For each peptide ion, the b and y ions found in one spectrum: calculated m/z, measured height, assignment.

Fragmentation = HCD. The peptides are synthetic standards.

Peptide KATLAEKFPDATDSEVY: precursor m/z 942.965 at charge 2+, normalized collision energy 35
182.081 [6343] = y1;
200.139 [5610] = b2;
281.150 [6831] = y2;
301.187 [3660] = b3;
414.271 [5366] = b4;
485.308 [5855] = b5;
551.301 [2196] = b10^2;
586.819 [1464] = b11^2;
614.351 [9029] = b6;
637.343 [3172] = b12^2;
694.856 [7320] = b13^2;
738.372 [4148] = b14^2;
742.446 [6587] = b7;
802.894 [9267] = b15^2;
852.428 [2196] = b16^2;
889.514 [10000] = b8;
996.416 [1708] = y9;
1101.594 [2196] = b10;
1172.631 [1952] = b11;
1273.679 [732] = b12;
1388.706 [1219] = b13

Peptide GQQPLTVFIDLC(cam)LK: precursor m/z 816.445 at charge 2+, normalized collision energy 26
147.113 [300] = y1;
186.087 [2400] = b2;
260.197 [100] = y2;
314.146 [2300] = b3;
411.199 [100] = b4;
420.228 [300] = y3;
504.283 [500] = y8^2;
524.283 [200] = b5;
533.312 [400] = y4;
625.330 [300] = b6;
648.339 [800] = y5;
659.876 [1500] = y11^2;
723.905 [600] = y12^2;
724.399 [600] = b7;
761.423 [900] = y6;
908.491 [3301] = y7;
984.551 [100] = b9;
1007.559 [1600] = y8;
1108.607 [1899] = y9;
1221.691 [600] = y10;
1318.744 [10000] = y11;
1446.802 [500] = y12

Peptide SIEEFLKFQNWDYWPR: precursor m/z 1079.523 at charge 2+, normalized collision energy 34
175.119 [1000] = y1;
201.123 [2900] = b2;
272.172 [3999] = y2;
330.166 [3000] = b3;
458.251 [1500] = y3;
459.209 [5200] = b4;
606.277 [2000] = b5;
621.314 [7202] = y4;
719.361 [600] = b6;
720.346 [1801] = y10^2;
736.341 [1600] = y5;
776.888 [500] = y11^2;
850.901 [400] = b13^2;
914.944 [300] = y13^2;
922.421 [1500] = y6;
979.465 [600] = y14^2;
994.524 [700] = b8;
1036.464 [3000] = y7;
1122.583 [500] = b9;
1164.522 [3899] = y8;
1311.591 [10000] = y9;
1422.705 [500] = b11;
1439.686 [6001] = y10;
1537.732 [300] = b12;
1552.770 [3000] = y11;
1699.838 [1100] = y12;
1828.881 [400] = y13;
1957.923 [400] = y14

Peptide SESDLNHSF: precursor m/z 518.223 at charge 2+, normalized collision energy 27
166.086 [400] = y1;
217.082 [6001] = b2;
253.118 [400] = y2;
304.114 [500] = b3;
390.177 [800] = y3;
410.185 [300] = y7^2;
419.141 [400] = b4;
504.220 [1300] = y4;
617.304 [1100] = y5;
732.331 [1500] = y6;
783.327 [200] = b7;
819.363 [10000] = y7;
870.359 [100] = b8;
948.406 [200] = y8

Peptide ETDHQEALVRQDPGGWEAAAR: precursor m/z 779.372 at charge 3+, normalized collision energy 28
175.119 [883] = y1;
388.230 [588] = y4;
457.728 [588] = y9^2;
483.183 [883] = b4;
590.291 [294] = b10^2;
611.242 [588] = b5;
657.321 [1177] = y12^2;
706.855 [883] = y13^2;
711.834 [5586] = b12^2;
740.285 [588] = b6;
760.374 [294] = y7;
763.397 [883] = y14^2;
798.916 [2059] = y15^2;
811.322 [294] = b7;
817.395 [588] = y8;
863.437 [4119] = y16^2;
914.448 [10000] = y9;
924.406 [588] = b8;
927.466 [4707] = y17^2;
995.996 [588] = y18^2;
1023.474 [294] = b9;
1053.509 [588] = y19^2

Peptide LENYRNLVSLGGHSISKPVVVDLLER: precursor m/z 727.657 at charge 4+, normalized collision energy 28
175.119 [1071] = y1;
243.134 [1428] = b2;
304.162 [357] = y2;
395.696 [714] = b6^2;
417.246 [1071] = y3;
452.238 [1786] = b7^2;
501.772 [714] = b8^2;
520.311 [3215] = y9^2;
530.330 [3215] = y4;
545.288 [357] = b9^2;
550.318 [714] = y15^3;
569.325 [714] = y16^3;
607.019 [714] = y17^3;
636.030 [1071] = y18^3;
645.357 [6069] = y5;
656.022 [714] = b18^3;
689.044 [1428] = b19^3;
722.067 [1786] = b20^3;
727.381 [10000] = b13^2;
744.425 [7856] = y6;
755.090 [714] = b21^3;
770.897 [1786] = b14^2;
790.384 [1071] = b6;
793.432 [1071] = b22^3;
796.462 [714] = y14^2;
824.973 [714] = y15^2;
827.439 [1428] = b15^2;
843.493 [7144] = y7;
853.483 [3572] = y16^2;
870.955 [1428] = b16^2;
889.164 [1428] = y24^3;
903.468 [2142] = b7;
910.025 [714] = y17^2;
932.179 [714] = y25^3;
935.003 [3928] = b17^2;
942.562 [1428] = y8;
953.541 [4285] = y18^2;
1002.537 [1786] = b8;
1003.076 [357] = y19^2;
1033.063 [357] = b19^2;
1039.615 [3215] = y9;
1089.569 [1071] = b9;
1202.653 [714] = b10;
1254.742 [714] = y11;
1259.674 [357] = b11;
1316.696 [1071] = b12

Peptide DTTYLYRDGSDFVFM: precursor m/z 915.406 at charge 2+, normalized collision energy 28
150.058 [1200] = y1;
217.082 [200] = b2;
297.127 [10000] = y2;
318.130 [400] = b3;
396.195 [300] = y3;
481.193 [600] = b4;
594.277 [600] = b5;
644.278 [1100] = b11^2;
717.812 [1300] = b12^2;
757.340 [200] = b6;
767.346 [400] = b13^2;
807.369 [300] = y13^2;
913.441 [700] = b7;
1028.468 [400] = b8;
1073.472 [500] = y9;
1085.490 [200] = b9;
1172.522 [400] = b10;
1236.535 [1300] = y10;
1287.549 [3501] = b11;
1349.620 [800] = y11;
1434.617 [3601] = b12;
1512.683 [200] = y12;
1533.686 [6299] = b13;
1680.754 [200] = b14

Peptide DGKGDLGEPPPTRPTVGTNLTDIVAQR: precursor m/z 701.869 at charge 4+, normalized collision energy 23
175.119 [588] = y1;
303.178 [588] = y2;
374.215 [2942] = y3;
435.204 [1177] = b9^2;
473.283 [4707] = y4;
586.367 [1765] = y5;
643.305 [588] = b7;
646.025 [1177] = y18^3;
668.345 [1765] = b20^3;
678.376 [7646] = y19^3;
701.394 [10000] = y6;
702.027 [8237] = b21^3;
772.347 [7061] = b8;
802.442 [5293] = y7;
809.415 [588] = b16^2;
888.450 [1177] = b18^2;
920.008 [1177] = y17^2;
945.471 [5293] = b19^2;
968.534 [1765] = y18^2;
1002.013 [1765] = b20^2;
1110.051 [1765] = b22^2